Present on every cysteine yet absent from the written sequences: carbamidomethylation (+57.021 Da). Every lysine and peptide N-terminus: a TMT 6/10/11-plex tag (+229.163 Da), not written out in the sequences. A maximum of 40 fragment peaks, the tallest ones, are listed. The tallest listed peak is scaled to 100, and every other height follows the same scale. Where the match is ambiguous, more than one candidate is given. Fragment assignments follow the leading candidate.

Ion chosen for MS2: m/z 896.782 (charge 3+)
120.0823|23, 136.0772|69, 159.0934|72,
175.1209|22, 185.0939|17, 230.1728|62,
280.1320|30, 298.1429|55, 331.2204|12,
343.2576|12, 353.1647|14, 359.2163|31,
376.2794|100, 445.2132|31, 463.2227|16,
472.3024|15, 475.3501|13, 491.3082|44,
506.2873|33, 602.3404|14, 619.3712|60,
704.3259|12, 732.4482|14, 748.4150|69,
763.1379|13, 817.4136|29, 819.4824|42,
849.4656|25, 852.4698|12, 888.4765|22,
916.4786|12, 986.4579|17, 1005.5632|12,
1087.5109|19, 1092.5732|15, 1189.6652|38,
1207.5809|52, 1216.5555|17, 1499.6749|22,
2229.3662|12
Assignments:
mz,ion
376.2794,y1 +K
491.3082,y2 +D
732.4482,y4 +LQ
819.4824,y5 +S
1005.5632,y6 +W
1189.6652,y8 +PS
359.2163,b1 +E
506.2873,b2 +F
619.3712,b3 +L
748.4150,b4 +E
849.4656,b5 +T
1207.5809,b8 +QDD
1499.6749,b10 +YE
602.3404,y3-17
331.2204,a1
185.0939,internal-PS
120.0823,F immonium
136.0772,Y immonium
159.0934,W immonium
230.1728,intact tag
Call: EFLETQDDYEPSWSLQDK, probability 99%
Elemental formula: C115[13C]8H180N24[15N]2O41; Calculated mass: 2687.3008 Da; Share of listed intensity explained: 68%; Bond coverage: 12 of 17; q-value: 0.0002; Protein match: ADP-ribosylation factor GTPase-activating protein 1 (Arfgap1, Q9EPJ9); Observed mass: 2687.324 Da

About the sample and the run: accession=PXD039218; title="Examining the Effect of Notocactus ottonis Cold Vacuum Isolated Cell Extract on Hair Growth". Conditions of this sample: organism: Mus musculus; material: skin; treatment: vehicle (propylene glycol, ethanol, water); time: 1 week; fraction: 4. Peptides were produced with trypsin as the protease. The measurements used Q Exactive as the mass spectrometer and HCD for fragmentation.